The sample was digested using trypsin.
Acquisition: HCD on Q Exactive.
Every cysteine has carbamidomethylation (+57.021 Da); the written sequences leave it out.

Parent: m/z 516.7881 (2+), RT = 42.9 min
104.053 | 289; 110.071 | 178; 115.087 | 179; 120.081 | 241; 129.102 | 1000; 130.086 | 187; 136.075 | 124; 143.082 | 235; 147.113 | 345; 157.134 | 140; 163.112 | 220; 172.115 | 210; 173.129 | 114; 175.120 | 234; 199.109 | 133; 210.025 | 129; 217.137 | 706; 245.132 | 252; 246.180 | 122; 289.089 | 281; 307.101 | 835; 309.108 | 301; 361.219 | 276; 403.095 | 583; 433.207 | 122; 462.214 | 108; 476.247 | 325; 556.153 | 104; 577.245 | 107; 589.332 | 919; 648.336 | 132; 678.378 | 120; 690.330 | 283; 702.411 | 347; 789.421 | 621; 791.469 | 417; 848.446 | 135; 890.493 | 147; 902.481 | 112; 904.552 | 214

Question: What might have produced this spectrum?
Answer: AATSILDSVR (99%)

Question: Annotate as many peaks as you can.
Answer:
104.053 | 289 unassigned; 110.071 | 178 unassigned; 115.087 | 179 a2+; 120.081 | 241 unassigned; 129.102 | 1000 unassigned; 130.086 | 187 unassigned; 136.075 | 124 unassigned; 143.082 | 235 b2+; 147.113 | 345 unassigned; 157.134 | 140 unassigned; 163.112 | 220 unassigned; 172.115 | 210 unassigned; 173.129 | 114 unassigned; 175.120 | 234 y1+; 199.109 | 133 unassigned; 210.025 | 129 unassigned; 217.137 | 706 unassigned; 245.132 | 252 unassigned; 246.180 | 122 unassigned; 289.089 | 281 unassigned; 307.101 | 835 unassigned; 309.108 | 301 unassigned; 361.219 | 276 y3+; 403.095 | 583 unassigned; 433.207 | 122 unassigned; 462.214 | 108 unassigned; 476.247 | 325 y4+; 556.153 | 104 unassigned; 577.245 | 107 unassigned; 589.332 | 919 y5+; 648.336 | 132 unassigned; 678.378 | 120 unassigned; 690.330 | 283 unassigned; 702.411 | 347 y6+; 789.421 | 621 unassigned; 791.469 | 417 unassigned; 848.446 | 135 unassigned; 890.493 | 147 y8+; 902.481 | 112 unassigned; 904.552 | 214 unassigned

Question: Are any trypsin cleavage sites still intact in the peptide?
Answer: No site was missed.